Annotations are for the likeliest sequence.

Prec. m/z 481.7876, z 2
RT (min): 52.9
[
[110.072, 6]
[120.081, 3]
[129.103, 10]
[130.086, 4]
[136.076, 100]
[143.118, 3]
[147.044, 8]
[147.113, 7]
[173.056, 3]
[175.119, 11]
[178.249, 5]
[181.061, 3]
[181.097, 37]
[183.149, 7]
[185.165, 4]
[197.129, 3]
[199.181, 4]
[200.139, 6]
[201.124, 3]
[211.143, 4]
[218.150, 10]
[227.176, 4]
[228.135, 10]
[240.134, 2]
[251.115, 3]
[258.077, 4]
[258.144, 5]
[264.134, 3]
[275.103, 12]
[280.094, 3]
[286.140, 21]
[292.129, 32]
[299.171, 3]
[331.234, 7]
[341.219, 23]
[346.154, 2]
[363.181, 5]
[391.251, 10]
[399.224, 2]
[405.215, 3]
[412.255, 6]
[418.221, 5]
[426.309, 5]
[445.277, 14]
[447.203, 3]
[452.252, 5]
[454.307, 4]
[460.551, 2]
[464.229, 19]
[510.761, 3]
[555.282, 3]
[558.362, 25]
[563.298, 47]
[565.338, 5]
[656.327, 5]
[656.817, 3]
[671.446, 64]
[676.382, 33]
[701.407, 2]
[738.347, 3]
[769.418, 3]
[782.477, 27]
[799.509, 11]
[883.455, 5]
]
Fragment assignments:
- y1-18, 129.103
- y1-17, 130.086
- imm Y, 136.076
- y1, 147.113
- IL-28 internal, 199.181
- y2-18, 200.139
- y2-17, 201.124
- y2, 218.150
- IL internal, 227.176
- LN internal, 228.135
- a2, 264.134
- b2-17, 275.103
- b2, 292.129
- NIA internal, 299.171
- y3, 331.234
- ILN internal, 341.219
- b3, 405.215
- LNIA internal, 412.255
- y4, 445.277
- ILNI internal, 454.307
- y5, 558.362
- y6, 671.446
- y7-17, 782.477
- y7, 799.509
Best match: YQILNIAK
Assignment confidence: almost certain
Explained intensity: 56%
Bonds covered: 7 of 7
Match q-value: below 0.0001
Protein: Transcription elongation factor GreA (greA, Q2RM50)
Protein's organism: Moorella thermoacetica
Probably mixed in: KPLLYYEHNITHWGR/4 at m/z 482.51, with y1 175.119, y3 418.221, y4 555.282, y5 656.327, y7 883.455

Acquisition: Species sampled: Moorella thermoacetica ATCC 39073. Sample conditions: strain: ATCC 39073. Digested with trypsin. The mass spectrometer used was Orbitrap Fusion Lumos, with HCD as the fragmentation method.